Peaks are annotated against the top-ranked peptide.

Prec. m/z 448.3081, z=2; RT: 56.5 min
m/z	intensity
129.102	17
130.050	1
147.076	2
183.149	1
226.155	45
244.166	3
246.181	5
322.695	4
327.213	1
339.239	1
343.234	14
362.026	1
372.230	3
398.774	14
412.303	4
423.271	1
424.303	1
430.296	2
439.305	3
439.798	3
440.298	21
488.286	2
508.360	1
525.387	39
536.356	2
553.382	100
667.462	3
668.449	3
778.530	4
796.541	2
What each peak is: 246.181 -> y2 +KV, 343.234 -> y3 +P, 327.213 -> b3 +RGL, 440.298 -> b4 +L, 553.382 -> b5 +L, 778.530 -> b7 +PK, 423.271 -> b4-NH3, 536.356 -> b5-NH3, 412.303 -> a4, 525.387 -> a5, 439.305 -> parent-H2O++, 439.798 -> parent-NH3++, 226.155 -> internal PK, 339.239 -> internal LPK
Ranking:
1. RGLLLPKV	fair
2. GLRLLPKV	speculative
3. LGRLLPKV	speculative

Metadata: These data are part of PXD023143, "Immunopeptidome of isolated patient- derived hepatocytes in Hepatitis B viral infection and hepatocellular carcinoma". The material is from Homo sapiens. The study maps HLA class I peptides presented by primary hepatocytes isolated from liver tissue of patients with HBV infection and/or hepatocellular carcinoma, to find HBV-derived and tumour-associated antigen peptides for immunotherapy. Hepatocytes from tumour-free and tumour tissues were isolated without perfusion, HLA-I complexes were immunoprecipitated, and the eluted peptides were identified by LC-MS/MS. Digestion protocol: none (no protease). The instrument was Orbitrap Fusion Lumos, and the fragmentation method was HCD.